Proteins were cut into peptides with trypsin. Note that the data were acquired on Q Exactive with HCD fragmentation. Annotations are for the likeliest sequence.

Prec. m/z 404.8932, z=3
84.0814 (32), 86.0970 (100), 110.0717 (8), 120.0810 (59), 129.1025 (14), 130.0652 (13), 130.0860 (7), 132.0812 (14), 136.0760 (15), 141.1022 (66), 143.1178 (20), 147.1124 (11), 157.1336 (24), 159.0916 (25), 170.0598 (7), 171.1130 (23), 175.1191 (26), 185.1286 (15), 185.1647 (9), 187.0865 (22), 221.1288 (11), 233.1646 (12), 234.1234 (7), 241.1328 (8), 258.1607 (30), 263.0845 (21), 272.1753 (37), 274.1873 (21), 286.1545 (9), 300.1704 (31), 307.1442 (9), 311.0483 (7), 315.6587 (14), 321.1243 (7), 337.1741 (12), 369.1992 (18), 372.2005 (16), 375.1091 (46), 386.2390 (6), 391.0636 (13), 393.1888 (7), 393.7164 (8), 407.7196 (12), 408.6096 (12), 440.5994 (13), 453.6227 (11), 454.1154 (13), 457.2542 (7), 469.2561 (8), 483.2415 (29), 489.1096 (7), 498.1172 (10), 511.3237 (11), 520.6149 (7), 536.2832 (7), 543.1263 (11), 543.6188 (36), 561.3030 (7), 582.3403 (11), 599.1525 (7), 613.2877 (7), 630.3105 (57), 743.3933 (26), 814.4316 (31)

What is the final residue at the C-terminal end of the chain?
Arginine, R.

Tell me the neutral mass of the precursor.
The m/z less the proton mass (1.00728), all multiplied by 3, is 1211.658 Da.

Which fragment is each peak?
175.1191 y1, 369.1992 y3, 483.2415 y4, 630.3105 y5, 315.6587 y5^2, 743.3933 y6, 372.2005 y6^2, 814.4316 y7, 407.7196 y7^2, 457.2542 y8^2, 300.1704 b2, 613.2877 y5-NH3, 307.1442 y5-NH3^2, 272.1753 a2, 143.1178 internal VA-CO, 157.1336 internal AI-CO, 171.1130 internal VA, 185.1286 internal AI, 258.1607 internal WV-CO, 286.1545 internal WV, 86.0970 L/I immonium, 110.0717 H immonium, 120.0810 F immonium, 159.0916 W immonium

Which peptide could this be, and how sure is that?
{"LWVAIFNGHR": 0.99}